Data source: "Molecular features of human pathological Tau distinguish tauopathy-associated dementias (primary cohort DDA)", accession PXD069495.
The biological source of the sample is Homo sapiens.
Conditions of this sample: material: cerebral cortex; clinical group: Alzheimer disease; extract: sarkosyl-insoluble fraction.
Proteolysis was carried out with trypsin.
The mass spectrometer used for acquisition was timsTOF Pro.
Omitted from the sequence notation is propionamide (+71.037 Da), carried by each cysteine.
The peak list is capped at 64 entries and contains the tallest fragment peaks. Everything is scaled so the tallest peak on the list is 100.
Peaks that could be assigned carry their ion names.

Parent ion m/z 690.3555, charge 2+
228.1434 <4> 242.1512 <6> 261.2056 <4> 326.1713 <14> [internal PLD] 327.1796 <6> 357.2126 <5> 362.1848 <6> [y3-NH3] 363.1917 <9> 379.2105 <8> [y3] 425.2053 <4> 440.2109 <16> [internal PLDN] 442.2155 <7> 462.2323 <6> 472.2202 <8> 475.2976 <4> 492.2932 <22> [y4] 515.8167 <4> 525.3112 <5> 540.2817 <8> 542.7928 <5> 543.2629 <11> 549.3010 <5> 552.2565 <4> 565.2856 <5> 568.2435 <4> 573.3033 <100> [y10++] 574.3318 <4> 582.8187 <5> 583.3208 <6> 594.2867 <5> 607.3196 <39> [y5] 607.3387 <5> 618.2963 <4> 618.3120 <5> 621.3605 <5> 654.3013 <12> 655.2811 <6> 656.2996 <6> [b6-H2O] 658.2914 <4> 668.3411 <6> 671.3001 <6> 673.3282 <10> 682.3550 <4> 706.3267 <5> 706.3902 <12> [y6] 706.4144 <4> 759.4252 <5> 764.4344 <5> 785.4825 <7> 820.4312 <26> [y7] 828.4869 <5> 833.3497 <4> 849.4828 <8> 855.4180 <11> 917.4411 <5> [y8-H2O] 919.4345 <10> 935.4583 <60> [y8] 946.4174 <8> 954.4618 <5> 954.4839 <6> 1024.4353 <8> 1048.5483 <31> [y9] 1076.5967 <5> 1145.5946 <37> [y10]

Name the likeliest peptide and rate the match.
SFPLDNVDIGFR
Estimated confidence: firm
Alternative assignments: n/a

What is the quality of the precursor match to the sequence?
m/z (calc) = 690.3513; error = +6.0 ppm.

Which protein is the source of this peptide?
Auxilin (DNAJC6, O75061), residues 77 to 88.